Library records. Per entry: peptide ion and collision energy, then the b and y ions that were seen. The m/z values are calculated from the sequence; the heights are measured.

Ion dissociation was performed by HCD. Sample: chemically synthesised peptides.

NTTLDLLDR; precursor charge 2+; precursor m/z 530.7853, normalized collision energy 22
175.12 44 y1
216.10 642 b2
290.15 87 y2
317.15 66 b3
372.72 13 y6^2
403.23 120 y3
423.24 50 y7^2
430.23 33 b4
473.76 86 y8^2
516.31 130 y4
545.26 30 b5
631.34 496 y5
658.34 18 b6
744.43 520 y6
771.42 7 b7
845.47 999 y7
946.52 23 y8

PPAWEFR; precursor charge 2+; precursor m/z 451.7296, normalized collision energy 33
175.12 114 y1
195.11 43 b2
266.15 21 b3
319.16 16 y4^2
322.19 242 y2
403.20 553 y6^2
451.23 105 y3
452.23 245 b4
581.27 50 b5
637.31 375 y4
708.35 477 y5
805.40 999 y6

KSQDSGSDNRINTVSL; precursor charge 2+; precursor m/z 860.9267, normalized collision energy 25
216.13 40 b2
219.13 59 y2
318.20 14 y3
344.19 40 b3
459.22 300 b4
533.29 25 y5
538.24 11 b10^2
546.25 33 b5
594.78 22 b11^2
603.27 24 b6
651.81 107 b12^2
690.31 16 b7
702.33 190 b13^2
751.86 999 b14^2
753.36 26 y14^2
795.38 396 b15^2
796.88 89 y15^2
802.48 18 y7
805.33 246 b8
916.52 269 y8
1031.55 17 y9
1075.48 20 b10
1118.58 24 y10
1175.60 61 y11
1188.56 27 b11
1262.63 157 y12
1302.60 13 b12
1377.66 43 y13
1505.72 14 y14
1592.75 16 y15

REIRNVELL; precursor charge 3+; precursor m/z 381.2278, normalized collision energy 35
132.10 483 y1
245.19 35 y2
278.17 165 b4^2
286.15 48 b2
335.19 424 b5^2
384.73 183 b6^2
449.25 999 b7^2
505.79 46 b8^2
768.45 17 b6
897.49 24 b7

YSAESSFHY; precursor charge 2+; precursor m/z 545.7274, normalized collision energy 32
182.08 118 y1
251.10 318 b2
277.12 27 y4^2
319.14 999 y2
322.14 30 b3
466.21 154 y3
553.24 127 y4
640.27 440 y5
769.32 288 y6
840.35 656 y7
909.37 102 b8
927.38 587 y8

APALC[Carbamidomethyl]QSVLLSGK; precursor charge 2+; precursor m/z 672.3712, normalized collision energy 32
147.11 148 y1
169.10 746 b2
204.13 265 y2
240.13 708 b3
291.17 632 y3
353.22 214 b4
404.25 337 y4
496.27 91 y9^2
513.25 88 b5
517.33 327 y5
552.81 29 y10^2
616.40 107 y6
636.85 938 y12^2
641.31 67 b6
703.43 384 y7
728.34 30 b7
827.41 92 b8
831.49 332 y8
940.49 110 b9
991.52 999 y9
1053.58 26 b10
1104.61 563 y10
1175.65 465 y11
1272.70 26 y12

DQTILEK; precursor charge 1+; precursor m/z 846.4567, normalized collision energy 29
345.14 218 b3
389.24 999 y3
458.22 288 b4
571.31 518 b5
603.37 244 y5
700.35 250 b6
731.43 574 y6

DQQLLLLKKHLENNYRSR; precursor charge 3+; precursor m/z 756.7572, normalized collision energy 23
175.12 111 y1
244.09 429 b2
372.15 382 b3
405.20 142 y6^2
485.24 279 b4
594.80 85 y9^2
598.32 164 b5
658.84 322 y10^2
722.89 405 y11^2
779.43 513 y12^2
835.98 869 y13^2
892.52 999 y14^2
949.06 729 y15^2
1013.09 771 y16^2

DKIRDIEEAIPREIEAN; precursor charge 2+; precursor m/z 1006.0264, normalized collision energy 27
133.06 20 y1
513.31 55 b4
628.34 139 b5
718.90 66 b12^2
783.42 69 b13^2
827.92 37 y14^2
828.42 116 y7
870.47 100 b7
884.47 33 y15^2
904.48 305 b15^2
940.00 409 b16^2
941.51 33 y8
948.51 999 y16^2
999.51 102 b8
1012.54 123 y9
1141.58 72 y10
1183.63 107 b10
1383.71 48 y12

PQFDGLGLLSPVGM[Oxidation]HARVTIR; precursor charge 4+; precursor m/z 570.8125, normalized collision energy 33
175.12 67 y1
226.12 101 b2
288.20 6 y2
322.71 6 y5^2
373.19 54 b3
385.89 17 y10^3
389.25 4 y3
418.24 398 y11^3
426.76 20 y7^2
447.25 124 y12^3
488.21 144 b4
500.28 10 y8^2
528.79 192 y9^2
545.24 97 b5
578.32 168 y10^2
579.34 34 y16^3
626.85 999 y11^2
631.33 16 b18^3
658.32 45 b6
670.37 699 y12^2
715.34 333 b7
726.91 253 y13^2
728.40 20 y20^3
811.96 18 y15^2
828.43 255 b8
941.51 21 b9
1028.54 9 b10

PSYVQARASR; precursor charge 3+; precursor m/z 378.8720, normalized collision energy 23
175.12 10 y1
185.09 48 b2
333.19 5 y3
344.70 16 y6^2
348.16 5 b3
394.23 74 y7^2
475.76 407 y8^2
480.75 5 b9^2
519.28 999 y9^2

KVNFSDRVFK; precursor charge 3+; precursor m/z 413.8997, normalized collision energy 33
147.11 451 y1
197.13 13 y3^2
228.17 55 b2
275.18 95 y4^2
294.18 248 y2
332.69 12 y5^2
342.21 63 b3
346.17 9 b6^2
376.21 92 y6^2
393.25 45 y3
424.22 343 b7^2
449.74 335 y7^2
473.76 59 b8^2
489.28 24 b4
506.76 413 y8^2
547.29 43 b9^2
549.35 215 y4
556.30 262 y9^2
664.38 228 y5
691.34 142 b6
751.41 999 y6
847.44 25 b7
898.48 612 y7
946.51 12 b8
1012.52 315 y8